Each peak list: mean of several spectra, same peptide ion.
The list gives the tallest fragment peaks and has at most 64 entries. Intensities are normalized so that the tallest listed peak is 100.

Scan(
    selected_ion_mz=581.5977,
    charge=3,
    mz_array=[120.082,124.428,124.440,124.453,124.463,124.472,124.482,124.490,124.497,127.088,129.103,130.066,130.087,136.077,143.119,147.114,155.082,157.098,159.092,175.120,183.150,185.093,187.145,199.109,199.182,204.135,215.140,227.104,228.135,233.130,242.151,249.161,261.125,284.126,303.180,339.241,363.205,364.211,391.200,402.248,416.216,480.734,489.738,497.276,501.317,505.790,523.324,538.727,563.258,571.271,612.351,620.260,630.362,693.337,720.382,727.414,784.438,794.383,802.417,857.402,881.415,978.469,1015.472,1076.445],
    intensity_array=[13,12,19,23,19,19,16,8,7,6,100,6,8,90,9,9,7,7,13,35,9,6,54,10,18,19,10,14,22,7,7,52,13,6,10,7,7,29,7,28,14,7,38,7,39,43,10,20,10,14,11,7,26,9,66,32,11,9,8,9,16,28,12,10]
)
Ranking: {"GGIYLYPSTAS(ph)HPDGK": 0.70, "GGIYLYPST(ph)ASHPDGK": 0.25}
The doubt is over which residue is modified.
From protein: Fructose-1,6-bisphosphatase class 1 (fbp, P0A993) | Residues: 254-269 | Taxon: Escherichia coli
Peak annotations under the best match: [(147.114, "y1"), (204.135, "y2"), (416.216, "y4"), (1076.445, "y10"), (538.727, "y10++"), (620.260, "y11++"), (228.135, "b3"), (391.200, "b4"), (129.103, "y1-H2O"), (130.087, "y1-NH3"), (693.337, "y7-H3PO4"), (794.383, "y8-H3PO4"), (881.415, "y9-H3PO4"), (978.469, "y10-H3PO4"), (489.738, "y10-H3PO4++"), (571.271, "y11-H3PO4++"), (363.205, "a4"), (136.077, "Y immonium")]

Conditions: The sample originates from Escherichia coli. The fragments were produced by HCD.